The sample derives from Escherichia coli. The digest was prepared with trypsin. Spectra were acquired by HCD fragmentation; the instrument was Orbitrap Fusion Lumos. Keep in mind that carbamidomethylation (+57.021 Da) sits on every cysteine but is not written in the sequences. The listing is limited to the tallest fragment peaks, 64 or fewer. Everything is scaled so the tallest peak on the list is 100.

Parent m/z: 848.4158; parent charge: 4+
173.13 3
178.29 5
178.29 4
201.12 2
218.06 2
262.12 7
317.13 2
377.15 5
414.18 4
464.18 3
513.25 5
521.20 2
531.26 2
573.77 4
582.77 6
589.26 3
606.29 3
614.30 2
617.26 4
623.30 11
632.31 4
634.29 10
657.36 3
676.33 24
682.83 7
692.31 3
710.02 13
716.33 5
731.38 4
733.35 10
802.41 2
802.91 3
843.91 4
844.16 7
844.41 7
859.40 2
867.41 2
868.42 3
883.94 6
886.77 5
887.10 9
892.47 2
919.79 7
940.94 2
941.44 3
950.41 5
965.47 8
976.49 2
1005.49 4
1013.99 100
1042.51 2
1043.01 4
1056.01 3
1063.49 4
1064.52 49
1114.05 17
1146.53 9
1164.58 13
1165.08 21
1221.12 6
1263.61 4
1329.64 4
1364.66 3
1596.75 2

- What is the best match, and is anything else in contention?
  1. FNDSGIVGCLTVTPYYNRPSQEGLYQHFK, probability 99%

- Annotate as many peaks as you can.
  TV-CO internal (173.13), TV internal (201.12), GC internal (218.06), b2 (262.12), VGC internal (317.13), b3 (377.15), b4 (464.18), b5 (521.20), a6 (606.29), b6-NH3 (617.26), b6 (634.29), y16^3 (676.33), y17^3 (710.02), b7-NH3 (716.33), b7 (733.35), y13^2 (802.41), y13^2+i (802.91), parent-H2O^4 (843.91), parent-NH3^4 (844.16), parent-NH3^4+i (844.41), y14^2 (883.94), y22^3 (886.77), y22^3+i (887.10), y7 (892.47), y23^3 (919.79), b9 (950.41), y15^2 (965.47), y25^3 (976.49), y26^3 (1005.49), y16^2 (1013.99), y17-NH3^2 (1056.01), b10 (1063.49), y17^2 (1064.52), y18^2 (1114.05), b11-H2O (1146.53), y19^2 (1164.58), y19^2+i (1165.08), y20^2 (1221.12), b12 (1263.61), y22^2 (1329.64), b13 (1364.66)